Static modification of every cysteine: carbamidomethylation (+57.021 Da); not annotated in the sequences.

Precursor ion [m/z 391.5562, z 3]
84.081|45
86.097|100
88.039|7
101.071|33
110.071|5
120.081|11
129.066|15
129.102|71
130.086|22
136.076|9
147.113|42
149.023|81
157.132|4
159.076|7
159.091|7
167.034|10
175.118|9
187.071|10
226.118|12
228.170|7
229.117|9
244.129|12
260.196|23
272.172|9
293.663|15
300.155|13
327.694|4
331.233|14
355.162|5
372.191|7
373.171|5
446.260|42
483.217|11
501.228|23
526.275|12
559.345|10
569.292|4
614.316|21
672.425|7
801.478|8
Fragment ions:
84.08  imm(K-NH3)
86.10  imm(L/I)
88.04  imm(D)
101.07  a2
129.07  b2
129.10  y1-H2O
130.09  y1-NH3
147.11  y1
159.08  int. AD-CO
187.07  int. AD
229.12  int. LD
244.13  int. DK
260.20  y2
300.16  int. LDA
331.23  y3
355.16  b4-NH3
372.19  b4
373.17  int. DKE
446.26  y4
483.22  b5-H2O
501.23  b5
559.35  y5
614.32  b6
672.43  y6
801.48  y7
Sequence: GADKELLDALK
ID confidence: 0.99
Elemental formula: C51H89N13O18
Explained intensity: 74%
Cleavages seen: 8 of 10
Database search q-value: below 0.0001
Protein match: MYO1 (MEDL_47298, A0A8S3TLV4)
Location: 214-224
Species: Mytilus edulis
Neutral mass: 1171.647 Da
Order taken from the database: G1-A2, D3-K4

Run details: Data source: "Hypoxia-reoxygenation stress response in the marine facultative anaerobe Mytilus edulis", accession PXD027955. The biological material was derived from Mytilus edulis. Experimental condition: material: digestive gland mitochondria; extract: phosphoprotein enrichment; treatment: normoxic control. The proteins underwent trypsin digestion. The instrument was Q Exactive.